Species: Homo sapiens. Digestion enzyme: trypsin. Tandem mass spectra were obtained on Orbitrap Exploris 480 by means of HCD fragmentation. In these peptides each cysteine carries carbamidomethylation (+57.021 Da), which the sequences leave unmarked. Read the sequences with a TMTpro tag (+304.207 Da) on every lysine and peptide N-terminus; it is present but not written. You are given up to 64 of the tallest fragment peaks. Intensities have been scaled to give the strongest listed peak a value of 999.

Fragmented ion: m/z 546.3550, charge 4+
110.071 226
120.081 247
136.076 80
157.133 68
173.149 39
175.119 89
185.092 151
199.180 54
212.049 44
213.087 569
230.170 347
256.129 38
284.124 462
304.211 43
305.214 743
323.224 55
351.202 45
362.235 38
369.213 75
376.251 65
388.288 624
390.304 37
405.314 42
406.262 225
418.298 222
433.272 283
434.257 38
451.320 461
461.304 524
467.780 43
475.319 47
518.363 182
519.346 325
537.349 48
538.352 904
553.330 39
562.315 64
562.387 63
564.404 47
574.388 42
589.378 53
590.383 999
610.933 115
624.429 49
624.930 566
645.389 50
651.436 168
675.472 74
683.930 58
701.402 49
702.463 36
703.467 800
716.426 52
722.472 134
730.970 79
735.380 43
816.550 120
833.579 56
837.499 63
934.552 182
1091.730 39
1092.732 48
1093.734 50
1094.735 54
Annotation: 451.32 is y1, 538.35 is y2, 651.44 is y3, 722.47 is y4, 837.50 is y5, 934.55 is y6, 467.78 is y6++, 683.93 is y7++, 406.26 is b1, 519.35 is b2, 590.38 is b3, 703.47 is b4, 816.55 is b5, 624.93 is b6++, 730.97 is b8++, 562.39 is a3, 675.47 is a4, 185.09 is internal PD-CO, 213.09 is internal PD, 284.12 is internal PDA, 645.39 is internal KPD, 716.43 is internal KPDA, 305.21 is intact tag
Sequences that fit:
* TLALIKPDAISK, high, 99%
PTMs: only the fixed ones | Formula: C82[13C]21H179N17[15N]6O26 | Calculated mass: 2181.3918 Da | Precursor mass error: -0.4 ppm | Backbone bonds with an ion: 11 of 11 | Protein: Nucleoside diphosphate kinase homolog 7 (NME7, Q9Y5B8) | Species: Homo sapiens | Precursor neutral mass: 2181.391 Da | Order taken from the database: none